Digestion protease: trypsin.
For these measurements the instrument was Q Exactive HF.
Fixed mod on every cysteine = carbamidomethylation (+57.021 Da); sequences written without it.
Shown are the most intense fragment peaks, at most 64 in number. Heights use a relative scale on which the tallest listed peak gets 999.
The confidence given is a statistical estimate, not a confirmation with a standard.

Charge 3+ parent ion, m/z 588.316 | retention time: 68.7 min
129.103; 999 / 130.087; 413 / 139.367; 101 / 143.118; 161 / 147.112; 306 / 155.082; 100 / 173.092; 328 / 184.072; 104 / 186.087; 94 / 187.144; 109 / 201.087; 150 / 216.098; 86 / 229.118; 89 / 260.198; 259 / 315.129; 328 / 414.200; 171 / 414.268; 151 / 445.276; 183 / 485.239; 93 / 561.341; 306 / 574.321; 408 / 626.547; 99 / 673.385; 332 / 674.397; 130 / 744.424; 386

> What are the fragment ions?
m/z 147.112: y1
m/z 260.198: y2
m/z 445.276: y4
m/z 574.321: y5
m/z 673.385: y6
m/z 744.424: y7
m/z 414.268: b4
m/z 561.341: b5
m/z 129.103: y1-H2O
m/z 130.087: y1-NH3
m/z 155.082: internal-TA-H2O
m/z 173.092: internal-TA
m/z 186.087: internal-NA
m/z 201.087: internal-AE
m/z 216.098: internal-SGA
m/z 229.118: internal-VE
m/z 315.129: internal-ENA
m/z 414.200: internal-AVEN

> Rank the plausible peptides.
KTALFNSGAEAVENAIK
Confidence: secure, 99%

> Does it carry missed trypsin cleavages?
1, namely after K1.